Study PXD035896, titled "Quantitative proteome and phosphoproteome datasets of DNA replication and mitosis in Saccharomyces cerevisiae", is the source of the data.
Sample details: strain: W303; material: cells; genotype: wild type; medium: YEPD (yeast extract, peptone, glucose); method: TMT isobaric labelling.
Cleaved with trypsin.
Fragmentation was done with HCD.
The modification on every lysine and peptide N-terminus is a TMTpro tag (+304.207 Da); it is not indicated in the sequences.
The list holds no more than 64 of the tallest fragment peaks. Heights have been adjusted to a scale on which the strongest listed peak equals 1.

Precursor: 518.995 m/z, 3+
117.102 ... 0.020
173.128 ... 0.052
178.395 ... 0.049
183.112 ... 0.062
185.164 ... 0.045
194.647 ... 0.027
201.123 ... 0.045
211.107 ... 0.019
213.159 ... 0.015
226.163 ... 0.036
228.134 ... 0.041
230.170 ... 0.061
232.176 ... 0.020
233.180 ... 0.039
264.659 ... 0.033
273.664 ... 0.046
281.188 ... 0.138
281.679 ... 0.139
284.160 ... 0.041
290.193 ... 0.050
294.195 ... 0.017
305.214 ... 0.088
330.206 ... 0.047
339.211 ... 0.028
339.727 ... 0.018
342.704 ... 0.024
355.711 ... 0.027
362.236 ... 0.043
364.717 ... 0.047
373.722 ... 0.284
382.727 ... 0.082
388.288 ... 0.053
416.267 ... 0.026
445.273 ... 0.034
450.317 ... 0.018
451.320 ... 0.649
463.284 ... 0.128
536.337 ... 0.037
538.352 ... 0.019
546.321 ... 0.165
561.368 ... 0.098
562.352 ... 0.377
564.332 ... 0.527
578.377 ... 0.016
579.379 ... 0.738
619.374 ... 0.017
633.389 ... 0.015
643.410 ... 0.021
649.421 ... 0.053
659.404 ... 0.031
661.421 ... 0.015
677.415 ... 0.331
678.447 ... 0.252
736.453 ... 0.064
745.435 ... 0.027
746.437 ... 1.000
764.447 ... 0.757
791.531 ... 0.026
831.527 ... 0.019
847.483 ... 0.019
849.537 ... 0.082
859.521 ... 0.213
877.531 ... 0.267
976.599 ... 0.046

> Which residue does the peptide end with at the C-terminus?
It is lysine (K).

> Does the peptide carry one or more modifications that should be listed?
No.

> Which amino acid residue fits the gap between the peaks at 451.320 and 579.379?
Observed 128.059, residue mass 128.059, matched to glutamine (Q).

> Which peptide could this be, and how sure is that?
1. GTTLSLVQK (99%)

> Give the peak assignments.
746.437 b5-H2O; 764.447 b5; 579.379 y2; 451.320 y1; 564.332 b3; 562.352 y2-NH3; 677.415 b4; 877.531 b6; 678.447 y3; 859.521 b6-H2O; 546.321 b3-H2O; 281.679 y2-NH3++; 463.284 b2; 561.368 y2-H2O; 305.214 cleaved tag; 849.537 a6; 736.453 a5; 183.112 LS-H2O internal; 649.421 a4; 173.128 LS-CO internal; 290.193 y2++; 976.599 b7; 185.164 LV-CO internal; 201.123 LS internal; 362.236 b1; 228.134 VQ internal; 536.337 a3; 226.163 y1++; 445.273 b2-H2O; 659.404 b4-H2O; 791.531 y4; 339.727 y3++; 213.159 LV internal; 661.421 y3-NH3

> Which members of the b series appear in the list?
b1, b2, b3, b4, b5, b6 and b7.